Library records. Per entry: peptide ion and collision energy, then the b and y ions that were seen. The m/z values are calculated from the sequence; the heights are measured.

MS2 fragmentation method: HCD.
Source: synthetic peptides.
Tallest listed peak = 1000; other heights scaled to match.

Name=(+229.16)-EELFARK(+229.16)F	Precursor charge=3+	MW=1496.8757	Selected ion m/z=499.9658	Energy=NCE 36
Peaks
601.339 | 1000 [b3];
488.255 | 890 [b2];
523.344 | 510 [y2];
505.821 | 370 [y6^2];
748.408 | 340 [b4];
570.342 | 310 [y7^2];
359.213 | 220 [b1];
819.445 | 140 [b5];
375.745 | 90 [y4^2];
166.086 | 80 [y1];
449.279 | 70 [y5^2];
975.546 | 40 [b6];
750.482 | 30 [y4];
897.551 | 30 [y5];
340.226 | 20 [y3^2]
//

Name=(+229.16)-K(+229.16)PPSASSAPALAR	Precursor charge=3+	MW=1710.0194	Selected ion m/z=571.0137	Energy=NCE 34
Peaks
562.807 | 1000 [y12^2];
294.218 | 920 [b1^2];
592.856 | 720 [b8^2];
676.901 | 570 [b10^2];
175.119 | 550 [y1];
587.428 | 520 [b1];
1124.606 | 430 [y12];
557.337 | 360 [b7^2];
434.786 | 270 [b4^2];
527.330 | 270 [y5];
470.305 | 210 [b5^2];
513.821 | 180 [b6^2];
342.744 | 160 [b2^2];
733.443 | 160 [b11^2];
772.431 | 120 [y8];
1027.553 | 110 [y11];
768.961 | 100 [b12^2];
514.280 | 90 [y11^2];
685.399 | 90 [y7];
598.367 | 80 [y6];
843.468 | 80 [y9];
264.169 | 70 [y5^2];
641.382 | 50 [b9^2];
930.500 | 50 [y10];
246.156 | 30 [y2];
359.240 | 30 [y3];
1184.704 | 30 [b8]
//

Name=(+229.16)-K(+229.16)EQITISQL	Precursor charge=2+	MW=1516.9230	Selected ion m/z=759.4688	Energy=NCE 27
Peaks
586.376 | 1000 [b6^2];
693.922 | 970 [b8^2];
629.892 | 630 [b7^2];
529.834 | 480 [b5^2];
479.310 | 200 [b4^2];
347.193 | 150 [y3];
260.160 | 100 [y2];
1171.745 | 100 [b6];
957.613 | 70 [b4];
1058.661 | 70 [b5];
1258.777 | 60 [b7];
561.324 | 40 [y5];
716.471 | 40 [b2];
460.277 | 30 [y4];
587.428 | 30 [b1];
844.529 | 30 [b3];
802.467 | 10 [y7]
//

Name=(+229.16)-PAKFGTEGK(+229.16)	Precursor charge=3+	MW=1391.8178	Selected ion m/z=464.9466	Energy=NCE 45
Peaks
433.297 | 1000 [y2];
376.276 | 530 [y1];
562.340 | 500 [y3];
263.681 | 320 [b3^2];
720.409 | 260 [y5];
526.355 | 230 [b3];
663.387 | 220 [y4];
867.477 | 120 [y6];
1066.609 | 30 [y8];
217.152 | 20 [y2^2];
337.215 | 20 [b4^2];
188.642 | 10 [y1^2]
//

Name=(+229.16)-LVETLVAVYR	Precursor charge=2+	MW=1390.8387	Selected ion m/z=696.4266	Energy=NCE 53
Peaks
175.119 | 1000 [y1];
343.254 | 1000 [b1];
672.413 | 770 [b4];
571.365 | 730 [b3];
442.323 | 480 [b2];
785.497 | 250 [b5];
338.182 | 190 [y2];
508.288 | 90 [y4];
437.251 | 70 [y3];
607.356 | 50 [y5];
821.488 | 50 [y7];
884.565 | 50 [b6];
720.440 | 20 [y6];
955.603 | 10 [b7];
1049.599 | 10 [y9]
//

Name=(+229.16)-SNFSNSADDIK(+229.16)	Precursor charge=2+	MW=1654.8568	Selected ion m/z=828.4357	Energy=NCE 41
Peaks
489.360 | 1000 [y2];
376.276 | 820 [y1];
431.245 | 630 [b2];
317.202 | 430 [b1];
604.387 | 350 [y3];
1167.512 | 330 [b9];
578.314 | 320 [b3];
779.389 | 250 [b5];
665.346 | 240 [b4];
1052.485 | 170 [b8];
866.421 | 140 [b6];
719.414 | 110 [y4];
877.483 | 100 [y6];
790.451 | 90 [y5];
1078.558 | 70 [y8];
937.458 | 60 [b7];
991.526 | 50 [y7];
1225.626 | 30 [y9];
1280.596 | 30 [b10];
1339.669 | 20 [y10]
//

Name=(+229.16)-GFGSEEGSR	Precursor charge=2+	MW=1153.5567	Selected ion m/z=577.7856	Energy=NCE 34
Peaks
319.172 | 1000 [y3];
707.356 | 820 [b5];
836.399 | 720 [b6];
448.215 | 670 [y4];
175.119 | 540 [y1];
893.420 | 240 [b7];
980.452 | 240 [b8];
287.192 | 220 [b1];
434.260 | 170 [b2];
721.311 | 160 [y7];
491.282 | 130 [b3];
868.380 | 80 [y8];
664.290 | 60 [y6]
//

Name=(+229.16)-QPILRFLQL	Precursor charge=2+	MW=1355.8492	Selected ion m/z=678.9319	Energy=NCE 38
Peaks
358.229 | 1000 [b1];
999.635 | 650 [y8];
568.366 | 190 [b3];
419.279 | 160 [b5^2];
613.385 | 140 [b8^2];
681.450 | 90 [b4];
260.160 | 60 [y2];
549.355 | 60 [b7^2];
492.813 | 40 [b6^2];
676.414 | 40 [y5];
455.282 | 30 [b2];
789.498 | 30 [y6];
902.582 | 20 [y7];
132.102 | 10 [y1];
373.245 | 10 [y3];
1097.703 | 10 [b7]
//

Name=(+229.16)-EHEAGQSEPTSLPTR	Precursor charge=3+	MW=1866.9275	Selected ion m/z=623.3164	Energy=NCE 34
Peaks
771.436 | 1000 [y7];
441.219 | 620 [b6^2];
386.222 | 470 [y7^2];
313.161 | 330 [b3^2];
484.735 | 320 [b7^2];
348.679 | 310 [b4^2];
373.219 | 250 [y3];
377.190 | 240 [b5^2];
549.257 | 210 [b8^2];
573.336 | 190 [y5];
496.272 | 180 [b2];
625.314 | 170 [b3];
753.373 | 160 [b5];
674.383 | 150 [y6];
987.511 | 150 [y9];
696.351 | 140 [b4];
881.431 | 80 [b6];
900.479 | 80 [y8];
1097.506 | 80 [b8];
486.303 | 60 [y4];
248.639 | 50 [b2^2];
175.119 | 40 [y1];
359.213 | 40 [b1];
597.783 | 30 [b9^2];
1172.591 | 30 [y11];
968.464 | 20 [b7];
1115.569 | 10 [y10]
//

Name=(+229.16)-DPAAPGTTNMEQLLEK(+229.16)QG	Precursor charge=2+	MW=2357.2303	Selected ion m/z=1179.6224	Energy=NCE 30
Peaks
584.324 | 1000 [b4];
345.197 | 840 [b1];
1774.921 | 330 [y14];
1007.527 | 280 [y17^2];
887.964 | 270 [y14^2];
513.287 | 250 [b3];
1078.077 | 240 [b16^2];
1142.106 | 210 [b17^2];
561.356 | 200 [y3];
690.398 | 130 [y4];
803.482 | 120 [y5];
1044.625 | 100 [y7];
923.483 | 80 [y15^2];
916.567 | 70 [y6];
1173.668 | 60 [y8];
1304.708 | 50 [y9];
1314.620 | 50 [b11];
1418.751 | 40 [y10];
1519.799 | 40 [y11];
1845.958 | 40 [y15];
681.377 | 30 [b5];
738.398 | 30 [b6];
839.446 | 30 [b7];
940.494 | 30 [b8];
1185.577 | 30 [b10];
1442.678 | 30 [b12];
1668.846 | 30 [b14];
1677.868 | 30 [y13];
1797.889 | 30 [b15];
442.250 | 20 [b2];
1054.537 | 20 [b9];
1555.762 | 20 [b13];
1620.846 | 20 [y12]
//

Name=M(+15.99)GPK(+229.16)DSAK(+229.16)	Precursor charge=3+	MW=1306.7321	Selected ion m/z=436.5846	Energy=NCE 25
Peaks
447.313 | 1000 [y2];
552.345 | 960 [y6^2];
534.345 | 820 [y3];
376.276 | 710 [y1];
580.856 | 590 [y7^2];
387.704 | 470 [b5^2];
649.372 | 460 [y4];
330.191 | 270 [b4^2];
205.064 | 260 [b2];
503.818 | 200 [y5^2];
466.739 | 50 [b7^2];
267.676 | 40 [y3^2]
//